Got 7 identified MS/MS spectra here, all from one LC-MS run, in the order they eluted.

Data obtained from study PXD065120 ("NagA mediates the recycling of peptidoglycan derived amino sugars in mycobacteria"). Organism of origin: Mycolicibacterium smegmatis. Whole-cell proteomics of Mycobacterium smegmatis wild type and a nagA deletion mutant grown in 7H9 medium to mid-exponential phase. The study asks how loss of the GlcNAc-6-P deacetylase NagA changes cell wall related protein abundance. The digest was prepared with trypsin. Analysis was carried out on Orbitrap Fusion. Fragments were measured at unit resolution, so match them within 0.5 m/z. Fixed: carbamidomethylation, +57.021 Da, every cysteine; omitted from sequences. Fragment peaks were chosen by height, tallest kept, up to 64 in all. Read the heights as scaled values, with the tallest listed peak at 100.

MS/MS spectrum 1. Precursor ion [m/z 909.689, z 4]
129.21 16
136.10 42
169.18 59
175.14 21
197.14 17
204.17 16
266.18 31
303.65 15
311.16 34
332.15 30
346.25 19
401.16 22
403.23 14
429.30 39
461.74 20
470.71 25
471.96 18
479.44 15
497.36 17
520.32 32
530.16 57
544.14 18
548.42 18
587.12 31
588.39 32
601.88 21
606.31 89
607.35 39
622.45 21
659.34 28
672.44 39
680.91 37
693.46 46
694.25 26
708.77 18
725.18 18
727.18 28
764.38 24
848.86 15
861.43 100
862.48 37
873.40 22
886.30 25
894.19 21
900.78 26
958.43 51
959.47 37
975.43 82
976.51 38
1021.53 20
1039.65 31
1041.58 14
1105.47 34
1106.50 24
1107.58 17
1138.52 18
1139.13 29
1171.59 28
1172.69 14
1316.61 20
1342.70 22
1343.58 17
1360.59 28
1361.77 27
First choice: KVVHTSSGGSVYGTPPAYPTSEDM[Oxidation]PVNPASPYAAGK
Estimated confidence: strong
Theoretical neutral mass: 3634.7250 Da; Intensity explained: 51%; Protein: UDP-glucose 4-epimerase (MSMEG_6142, A0R5C5); Order not fixed by the main ion series: K1-S10, G13-T14, A17-M24, P25-V26, P31-Y32, G35-K36
What each peak is: 861.43 -> y9; 606.31 -> y6; 975.43 -> y10; 958.43 -> b28^3+ or y10-NH3; 693.46 -> y7; 136.10 -> Y immonium; 607.35 -> y6 M+1; 976.51 -> y10 M+1; 862.48 -> y9 M+1; 680.91 -> b14^2+; 588.39 -> y6-H2O; 520.32 -> b11^2+; 1039.65 -> b11; 1360.59 -> b14; 1171.59 -> y12; 1361.77 -> b14 M+1; 470.71 -> b10^2+; 764.38 -> y8; 1342.70 -> b14-H2O; 601.88 -> b12^2+; 1021.53 -> b11-H2O; 346.25 -> y4; 1138.52 -> y22^2+; 1343.58 -> b14-H2O M+1; 204.17 -> y2; 303.65 -> y6^2+; 1172.69 -> y12 M+1; 1041.58 -> y20^2+

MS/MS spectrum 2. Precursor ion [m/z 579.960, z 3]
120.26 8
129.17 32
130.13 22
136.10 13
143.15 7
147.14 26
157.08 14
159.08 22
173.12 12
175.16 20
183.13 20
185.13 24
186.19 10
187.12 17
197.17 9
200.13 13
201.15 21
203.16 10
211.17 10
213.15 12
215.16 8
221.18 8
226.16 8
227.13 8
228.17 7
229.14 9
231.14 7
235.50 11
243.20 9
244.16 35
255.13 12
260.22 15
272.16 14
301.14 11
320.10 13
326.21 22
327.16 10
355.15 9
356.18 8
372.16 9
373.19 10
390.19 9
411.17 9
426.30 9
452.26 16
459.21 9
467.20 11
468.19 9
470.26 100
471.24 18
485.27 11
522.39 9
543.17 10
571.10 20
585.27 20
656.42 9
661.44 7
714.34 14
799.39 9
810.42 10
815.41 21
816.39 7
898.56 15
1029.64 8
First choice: IANGEPLDITEDPTPR
Estimated confidence: very strong
Theoretical neutral mass: 1736.8581 Da; Intensity explained: 38%; Protein: Biotin-dependent acyl-coenzyme A carboxylase alpha3 subunit (accA3, I7G6G9); Order not fixed by the main ion series: I1-A2, N3-E5, P6-L7
What each peak is: 470.26 -> y4; 185.13 -> b2; 815.41 -> y7; 175.16 -> y1; 585.27 -> y5; 471.24 -> y4 M+1; 187.12 -> y3^2+; 452.26 -> y4-H2O; 157.08 -> y1-H2O or a2; 714.34 -> y6; 272.16 -> y2; 255.13 -> y2-NH3; 467.20 -> b5-H2O; 485.27 -> b5; 373.19 -> y3; 810.42 -> b8; 522.39 -> y9^2+; 816.39 -> y7 M+1

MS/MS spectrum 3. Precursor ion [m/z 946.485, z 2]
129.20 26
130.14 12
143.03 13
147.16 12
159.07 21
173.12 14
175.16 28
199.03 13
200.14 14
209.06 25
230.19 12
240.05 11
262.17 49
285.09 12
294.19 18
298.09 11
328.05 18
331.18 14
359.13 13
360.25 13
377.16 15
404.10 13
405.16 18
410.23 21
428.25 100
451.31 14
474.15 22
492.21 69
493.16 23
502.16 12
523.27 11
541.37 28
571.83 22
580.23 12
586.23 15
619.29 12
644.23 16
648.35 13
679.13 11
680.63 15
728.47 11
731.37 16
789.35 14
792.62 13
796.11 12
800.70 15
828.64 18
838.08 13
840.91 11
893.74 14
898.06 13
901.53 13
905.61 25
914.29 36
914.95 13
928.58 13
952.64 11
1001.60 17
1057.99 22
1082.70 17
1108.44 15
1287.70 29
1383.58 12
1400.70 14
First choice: WPSGIKDGAEFVIPTM[Oxidation]K
Estimated confidence: strong
Theoretical neutral mass: 1890.9550 Da; Intensity explained: 29%; Protein: methylmalonate-semialdehyde dehydrogenase (CoA acylating) (mmsA, I7F8Q0); Order not fixed by the main ion series: W1-G4, K6-V12, P14-T15
What each peak is: 428.25 -> b4; 492.21 -> y4; 1287.70 -> b12; 541.37 -> b5; 129.20 -> y1-H2O; 493.16 -> y4 M+1; 410.23 -> b4-H2O; 294.19 -> y2; 1400.70 -> b13; 147.16 -> y1; 523.27 -> b5-H2O

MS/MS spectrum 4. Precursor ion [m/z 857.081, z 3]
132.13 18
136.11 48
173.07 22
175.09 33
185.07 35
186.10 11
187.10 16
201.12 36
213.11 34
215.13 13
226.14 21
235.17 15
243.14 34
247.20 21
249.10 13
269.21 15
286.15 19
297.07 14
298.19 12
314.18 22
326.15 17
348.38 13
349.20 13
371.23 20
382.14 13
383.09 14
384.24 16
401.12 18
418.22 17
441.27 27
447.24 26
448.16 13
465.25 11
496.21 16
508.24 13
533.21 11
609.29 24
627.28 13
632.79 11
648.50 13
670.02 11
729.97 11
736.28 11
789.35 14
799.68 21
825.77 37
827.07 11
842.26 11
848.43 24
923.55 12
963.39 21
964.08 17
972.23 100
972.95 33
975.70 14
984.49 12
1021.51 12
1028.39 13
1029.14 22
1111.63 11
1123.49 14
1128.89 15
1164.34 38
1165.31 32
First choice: NQASLLPGLNSNFSIYDSDDSRR
Estimated confidence: strong
Theoretical neutral mass: 2568.2205 Da; Intensity explained: 42%; Protein: ATP-dependent DNA helicase (pcrA, A0R3N3); Order not fixed by the main ion series: N1-Q2, G8-D19, S21-R22
What each peak is: 972.23 -> y17^2+; 136.11 -> Y immonium; 1164.34 -> y21^2+; 201.12 -> b4^2+; 243.14 -> b2; 175.09 -> y1; 609.29 -> b6-H2O; 226.14 -> b2-NH3; 286.15 -> a3; 401.12 -> b4; 418.22 -> y3; 384.24 -> b4-NH3; 496.21 -> b5-H2O; 1128.89 -> y20^2+; 297.07 -> b3-NH3; 627.28 -> b6; 648.50 -> y5 or y17^3+; 1028.39 -> y18^2+; 215.13 -> a2; 923.55 -> y16^2+; 670.02 -> b13-H2O^2+; 533.21 -> y4

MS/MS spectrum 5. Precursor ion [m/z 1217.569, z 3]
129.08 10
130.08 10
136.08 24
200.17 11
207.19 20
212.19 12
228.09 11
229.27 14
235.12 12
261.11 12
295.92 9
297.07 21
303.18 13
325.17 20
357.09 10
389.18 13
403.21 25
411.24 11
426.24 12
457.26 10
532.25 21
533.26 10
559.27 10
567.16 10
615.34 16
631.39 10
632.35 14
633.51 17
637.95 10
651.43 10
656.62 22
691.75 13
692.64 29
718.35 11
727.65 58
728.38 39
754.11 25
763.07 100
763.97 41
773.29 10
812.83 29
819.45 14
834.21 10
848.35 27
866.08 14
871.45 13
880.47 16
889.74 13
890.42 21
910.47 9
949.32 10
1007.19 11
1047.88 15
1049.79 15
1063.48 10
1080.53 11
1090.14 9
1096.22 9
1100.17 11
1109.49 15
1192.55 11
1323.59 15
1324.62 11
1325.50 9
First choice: AYPGGLTYSGHPLACAAAVATINAMEDEGMVENAAK
Estimated confidence: strong
Theoretical neutral mass: 3649.6851 Da; Intensity explained: 25%; Protein: Adenosylmethionine--8-amino-7-oxononanoate transaminase (MSMEG_2450, A0QV52); Order not fixed by the main ion series: A1-Y2, P3-G4, G5-L6, T7-S9, G10-C15, A16-A24, D27-E28, G29-M30, N33-K36
What each peak is: 403.21 -> y4; 136.08 -> Y immonium; 532.25 -> y5; 207.19 -> a2; 1323.59 -> y12; 632.35 -> a7; 819.45 -> y8; 389.18 -> b4; 235.12 -> b2; 200.17 -> y2-H2O; 1192.55 -> y11; 1324.62 -> y12 M+1; 1063.48 -> y10; 773.29 -> b15^2+; 559.27 -> b6; 130.08 -> y1-NH3; 631.39 -> y6; 129.08 -> y1-H2O; 533.26 -> y5 M+1; 910.47 -> b9

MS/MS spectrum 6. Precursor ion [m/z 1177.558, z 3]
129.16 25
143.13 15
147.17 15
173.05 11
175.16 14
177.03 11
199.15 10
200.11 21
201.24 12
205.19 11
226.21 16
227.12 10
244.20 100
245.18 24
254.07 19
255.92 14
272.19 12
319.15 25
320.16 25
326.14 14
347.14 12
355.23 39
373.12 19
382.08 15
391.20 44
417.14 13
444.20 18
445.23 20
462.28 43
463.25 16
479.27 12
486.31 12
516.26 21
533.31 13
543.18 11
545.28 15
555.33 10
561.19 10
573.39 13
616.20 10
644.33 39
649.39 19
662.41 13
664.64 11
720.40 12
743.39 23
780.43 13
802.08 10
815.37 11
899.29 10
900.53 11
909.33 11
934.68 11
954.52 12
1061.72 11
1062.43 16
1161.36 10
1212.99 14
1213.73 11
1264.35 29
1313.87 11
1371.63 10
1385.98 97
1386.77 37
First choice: AAGFDVTVPFTPGRGDATQEETDVDSFAYLEPK
Estimated confidence: strong
Theoretical neutral mass: 3529.6525 Da; Intensity explained: 51%; Protein: Catalase-peroxidase 1 (katG1, A0R609); Order not fixed by the main ion series: P9-T11, P12-D25, S26-F27
What each peak is: 244.20 -> y2; 1385.98 -> y25^2+; 462.28 -> b5; 644.33 -> b7-H2O; 355.23 -> y3-H2O; 129.16 -> y1-H2O; 743.39 -> b8-H2O; 200.11 -> b3; 373.12 -> y3; 649.39 -> y5; 444.20 -> b5-H2O; 226.21 -> y2-H2O; 463.25 -> b5 M+1; 1062.43 -> y29^3+; 143.13 -> b2; 147.17 -> y1; 1212.99 -> y22^2+; 662.41 -> b7; 533.31 -> a6; 347.14 -> b4; 954.52 -> y8; 720.40 -> y6; 486.31 -> y4; 561.19 -> b6

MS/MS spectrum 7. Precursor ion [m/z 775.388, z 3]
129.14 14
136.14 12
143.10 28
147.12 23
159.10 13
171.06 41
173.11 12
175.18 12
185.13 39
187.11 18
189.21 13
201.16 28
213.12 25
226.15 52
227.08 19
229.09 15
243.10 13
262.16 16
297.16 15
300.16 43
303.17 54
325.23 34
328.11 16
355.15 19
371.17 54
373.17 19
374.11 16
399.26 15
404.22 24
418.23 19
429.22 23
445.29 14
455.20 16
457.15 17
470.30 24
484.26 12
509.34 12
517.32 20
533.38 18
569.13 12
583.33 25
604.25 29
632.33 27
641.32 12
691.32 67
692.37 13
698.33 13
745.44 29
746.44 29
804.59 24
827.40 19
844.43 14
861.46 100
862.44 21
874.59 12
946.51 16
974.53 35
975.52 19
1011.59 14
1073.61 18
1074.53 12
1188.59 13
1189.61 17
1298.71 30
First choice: STTTVEFDALAGGETVLDLAADK
Estimated confidence: strong
Theoretical neutral mass: 2323.1431 Da; Intensity explained: 19%; Protein: Aminopeptidase N (MSMEI_4573, I7FI17); Order not fixed by the main ion series: S1-T2, T3-A11, G12-T15
What each peak is: 171.06 -> b2-H2O; 745.44 -> y7; 632.33 -> y6; 404.22 -> y4; 147.12 -> y1; 517.32 -> y5; 373.17 -> b4-H2O or y7^2+; 827.40 -> y8-NH3; 262.16 -> y2; 129.14 -> y1-H2O; 844.43 -> y8; 189.21 -> b2; 1188.59 -> y12; 569.13 -> b11^2+